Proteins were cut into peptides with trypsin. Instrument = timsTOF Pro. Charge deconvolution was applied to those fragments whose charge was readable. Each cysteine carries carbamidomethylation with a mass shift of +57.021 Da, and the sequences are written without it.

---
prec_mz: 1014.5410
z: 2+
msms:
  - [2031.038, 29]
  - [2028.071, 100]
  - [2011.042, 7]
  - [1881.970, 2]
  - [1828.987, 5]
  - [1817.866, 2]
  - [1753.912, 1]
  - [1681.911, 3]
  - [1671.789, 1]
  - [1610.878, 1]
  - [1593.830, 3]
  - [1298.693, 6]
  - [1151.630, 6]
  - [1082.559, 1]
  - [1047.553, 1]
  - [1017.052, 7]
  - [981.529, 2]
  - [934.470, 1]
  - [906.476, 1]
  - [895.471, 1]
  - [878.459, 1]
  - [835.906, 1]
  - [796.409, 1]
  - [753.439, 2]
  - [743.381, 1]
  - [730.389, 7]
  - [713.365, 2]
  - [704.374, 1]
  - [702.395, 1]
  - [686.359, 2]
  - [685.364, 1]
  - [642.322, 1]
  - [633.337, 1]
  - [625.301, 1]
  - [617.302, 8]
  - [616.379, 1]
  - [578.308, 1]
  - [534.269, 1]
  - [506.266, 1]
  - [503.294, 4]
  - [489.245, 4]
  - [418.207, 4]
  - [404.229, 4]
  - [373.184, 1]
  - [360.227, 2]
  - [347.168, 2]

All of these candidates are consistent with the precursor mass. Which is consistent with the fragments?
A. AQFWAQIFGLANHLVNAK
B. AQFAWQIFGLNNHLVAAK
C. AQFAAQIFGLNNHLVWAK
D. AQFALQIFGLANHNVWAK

Answer: C

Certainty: 99%
Ions assigned: 2028.07: precursor, 617.30: b6, 730.39: b7, 1298.69: y11, 1151.63: y10, 1828.99: y16, 489.25: b5, 418.21: b4, 503.29: y4, 404.23: y3, 1681.91: y15, 1593.83: y14-NH3, 981.53: y8, 347.17: b3, 1881.97: b17, 713.37: b7-NH3, 753.44: y6, 934.47: b9, 906.48: y16-NH3²⁺, 702.40: a7, 1047.55: b10, 1610.88: y14, 616.38: y5